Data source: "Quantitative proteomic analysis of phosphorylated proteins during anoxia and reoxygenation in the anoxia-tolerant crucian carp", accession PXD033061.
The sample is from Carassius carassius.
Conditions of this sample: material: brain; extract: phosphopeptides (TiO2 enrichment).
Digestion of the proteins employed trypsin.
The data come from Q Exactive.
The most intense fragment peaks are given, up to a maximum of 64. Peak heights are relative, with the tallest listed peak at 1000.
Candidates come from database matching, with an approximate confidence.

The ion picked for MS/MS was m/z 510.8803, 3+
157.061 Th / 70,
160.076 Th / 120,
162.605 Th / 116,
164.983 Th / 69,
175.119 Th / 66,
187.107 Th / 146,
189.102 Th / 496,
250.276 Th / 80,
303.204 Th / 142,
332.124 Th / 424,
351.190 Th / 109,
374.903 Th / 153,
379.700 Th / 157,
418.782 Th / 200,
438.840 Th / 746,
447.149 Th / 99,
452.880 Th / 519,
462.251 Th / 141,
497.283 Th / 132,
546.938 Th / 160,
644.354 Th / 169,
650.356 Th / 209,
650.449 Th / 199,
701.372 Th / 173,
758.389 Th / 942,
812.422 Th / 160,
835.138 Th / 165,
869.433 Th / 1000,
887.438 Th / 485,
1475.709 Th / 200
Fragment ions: 303.204 = y3, 332.124 = b3-H3PO4, 351.190 = y7(2+), 379.700 = y8(2+), 447.149 = b4-H3PO4, 497.283 = y5, 644.354 = y6, 701.372 = y7, 758.389 = y8, 869.433 = y9-H2O, 887.438 = y9
Best candidate: S(ph)FDDVEGGFGHGVK (0.99)
Modified residues: phosphorylation on S1; Theoretical neutral mass: 1529.6188 Da; Explained intensity: 49%; Cleavages seen: 6 of 13; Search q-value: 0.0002; Observed mass: 1529.619 Da